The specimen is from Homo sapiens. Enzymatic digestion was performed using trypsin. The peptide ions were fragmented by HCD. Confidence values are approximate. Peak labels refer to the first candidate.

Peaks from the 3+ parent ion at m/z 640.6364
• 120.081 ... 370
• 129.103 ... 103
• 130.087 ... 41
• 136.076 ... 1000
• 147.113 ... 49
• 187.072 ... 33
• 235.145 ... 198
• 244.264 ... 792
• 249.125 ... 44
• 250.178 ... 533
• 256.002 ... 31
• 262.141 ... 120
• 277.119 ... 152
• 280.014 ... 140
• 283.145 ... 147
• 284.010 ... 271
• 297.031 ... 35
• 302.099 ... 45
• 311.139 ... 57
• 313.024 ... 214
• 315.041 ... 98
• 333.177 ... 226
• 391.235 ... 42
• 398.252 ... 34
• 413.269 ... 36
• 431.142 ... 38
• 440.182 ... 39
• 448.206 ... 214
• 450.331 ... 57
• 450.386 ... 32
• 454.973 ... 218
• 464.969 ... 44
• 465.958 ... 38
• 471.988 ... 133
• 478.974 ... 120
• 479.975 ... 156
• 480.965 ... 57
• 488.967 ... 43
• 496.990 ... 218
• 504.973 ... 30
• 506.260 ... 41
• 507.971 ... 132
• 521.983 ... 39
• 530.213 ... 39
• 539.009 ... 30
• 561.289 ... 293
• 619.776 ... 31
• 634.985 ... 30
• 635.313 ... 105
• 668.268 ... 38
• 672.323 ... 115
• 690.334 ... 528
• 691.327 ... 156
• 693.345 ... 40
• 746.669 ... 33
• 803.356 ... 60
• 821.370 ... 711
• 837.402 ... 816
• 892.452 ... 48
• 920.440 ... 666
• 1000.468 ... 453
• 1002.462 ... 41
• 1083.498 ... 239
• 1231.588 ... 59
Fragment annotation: y1 +K at 147.113, y2 +D at 262.141, y3 +A at 333.177, y4 +D at 448.206, y5 +L at 561.289, y6 +E at 690.334, y7 +F at 837.402, y8 +Y at 1000.468, b3 +KYV at 391.235, b4 +D at 506.260, b7 +EGE at 821.370, b8 +V at 920.440, b9 +Y at 1083.498, y1-H2O at 129.103, y1-NH3 at 130.087, y6-H2O at 672.323, b7-H2O at 803.356, int(EG) at 187.072, int(FE-CO) at 249.125, int(FE) at 277.119, int(YF-CO) at 283.145, int(DEG) at 302.099, int(YF) at 311.139, int(DEGE) at 431.142, int(YFE) at 440.182, imm F at 120.081, imm Y at 136.076
Candidates: {"KYVDEGEVYFELDADK": "99%"}
Molecular formula: C87H126N18O31; Calculated monoisotopic mass: 1918.8836 Da; Matched intensity: 60%; Backbone bonds with an ion: 11 of 15; Protein match: Sister chromatid cohesion protein DCC1 (DSCC1, Q9BVC3); Residues: 252-267; Species: Homo sapiens